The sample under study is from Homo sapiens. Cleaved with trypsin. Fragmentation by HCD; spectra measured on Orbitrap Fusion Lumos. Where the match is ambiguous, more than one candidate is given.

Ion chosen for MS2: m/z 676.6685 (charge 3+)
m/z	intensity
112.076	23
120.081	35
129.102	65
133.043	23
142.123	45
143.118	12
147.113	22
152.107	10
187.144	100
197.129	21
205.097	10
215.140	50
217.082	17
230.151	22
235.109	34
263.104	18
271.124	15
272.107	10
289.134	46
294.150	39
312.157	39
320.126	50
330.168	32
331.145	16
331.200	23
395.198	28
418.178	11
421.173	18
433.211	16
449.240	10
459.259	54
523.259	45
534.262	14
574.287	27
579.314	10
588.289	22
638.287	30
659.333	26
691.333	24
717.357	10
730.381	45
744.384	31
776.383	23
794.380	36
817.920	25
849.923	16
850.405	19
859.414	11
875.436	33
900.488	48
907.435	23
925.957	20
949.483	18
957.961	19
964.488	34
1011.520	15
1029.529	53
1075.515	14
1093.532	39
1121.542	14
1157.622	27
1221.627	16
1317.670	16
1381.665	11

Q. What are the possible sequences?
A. ITDFGLC(+57.02)KEGIK(+27.99)DGATM(+15.99)K (confidence 90%)

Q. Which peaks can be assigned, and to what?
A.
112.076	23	n/a
120.081	35	immonium F
129.102	65	y1-H2O
133.043	23	immonium C(cam)
142.123	45	n/a
143.118	12	n/a
147.113	22	y1
152.107	10	n/a
187.144	100	a2
197.129	21	b2-H2O
205.097	10	internal FG
215.140	50	b2
217.082	17	internal TD
230.151	22	y2-CH4SO
235.109	34	internal DF-CO
263.104	18	internal DF
271.124	15	n/a
272.107	10	n/a
289.134	46	internal C(+57.02)K
294.150	39	y2
312.157	39	b3-H2O
320.126	50	internal DFG
330.168	32	b3
331.145	16	internal GLC(+57.02)
331.200	23	y3-CH4SO
395.198	28	y3
418.178	11	internal C(+57.02)KE
421.173	18	internal TDFG
433.211	16	internal DFGL
449.240	10	n/a
459.259	54	y5-CH4SO
523.259	45	y5
534.262	14	b5
574.287	27	y6-CH4SO
579.314	10	n/a
588.289	22	n/a
638.287	30	y6
659.333	26	y12-CH4SO^2
691.333	24	y12^2
717.357	10	n/a
730.381	45	y7-CH4SO
744.384	31	y14-CH4SO^2
776.383	23	y14^2
794.380	36	y7
817.920	25	y15-CH4SO^2
849.923	16	y15^2
850.405	19	n/a
859.414	11	b16-NH3^2
875.436	33	y16-CH4SO^2
900.488	48	y9-CH4SO
907.435	23	y16^2
925.957	20	y17-CH4SO^2
949.483	18	n/a
957.961	19	y17^2
964.488	34	y9
1011.520	15	n/a
1029.529	53	y10-CH4SO
1075.515	14	y10-H2O
1093.532	39	y10
1121.542	14	b10
1157.622	27	y11-CH4SO
1221.627	16	y11
1317.670	16	n/a
1381.665	11	y12

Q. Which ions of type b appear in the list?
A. b2, b3, b5 and b10.